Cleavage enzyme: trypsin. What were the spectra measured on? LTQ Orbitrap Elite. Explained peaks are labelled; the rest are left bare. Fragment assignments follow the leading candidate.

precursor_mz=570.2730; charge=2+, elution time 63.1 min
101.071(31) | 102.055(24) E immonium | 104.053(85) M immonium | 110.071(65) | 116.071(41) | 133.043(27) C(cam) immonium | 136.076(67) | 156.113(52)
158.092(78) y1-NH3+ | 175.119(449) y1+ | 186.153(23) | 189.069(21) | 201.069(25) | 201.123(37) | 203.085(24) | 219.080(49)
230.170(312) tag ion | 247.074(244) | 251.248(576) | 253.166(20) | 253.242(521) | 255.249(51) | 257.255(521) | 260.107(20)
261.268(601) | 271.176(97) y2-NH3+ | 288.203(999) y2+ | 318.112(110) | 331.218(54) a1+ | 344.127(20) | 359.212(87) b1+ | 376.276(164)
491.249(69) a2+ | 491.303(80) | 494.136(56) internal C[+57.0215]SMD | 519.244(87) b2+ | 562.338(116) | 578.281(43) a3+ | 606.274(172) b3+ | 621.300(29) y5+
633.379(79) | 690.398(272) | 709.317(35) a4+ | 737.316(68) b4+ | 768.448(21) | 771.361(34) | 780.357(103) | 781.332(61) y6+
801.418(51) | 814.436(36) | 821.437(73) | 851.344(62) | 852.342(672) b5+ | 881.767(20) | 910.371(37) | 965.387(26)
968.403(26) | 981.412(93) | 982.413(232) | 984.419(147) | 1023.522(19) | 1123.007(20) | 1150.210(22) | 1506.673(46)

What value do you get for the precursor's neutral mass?
Applying (m/z − 1.00728) × 2 yields 1138.531 Da.

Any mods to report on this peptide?
Yes. Modification(s): a TMT 6/10/11-plex tag on the N-terminus and carbamidomethylation on C2.

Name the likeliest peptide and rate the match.
[+229.1629]-EC[+57.0215]SMDIR [99%]

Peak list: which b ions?
b1, b2, b3, b4 and b5.

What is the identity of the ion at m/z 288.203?
What appears at m/z 288.203 is y2+, namely the last 2 residues (IR), charge 1+.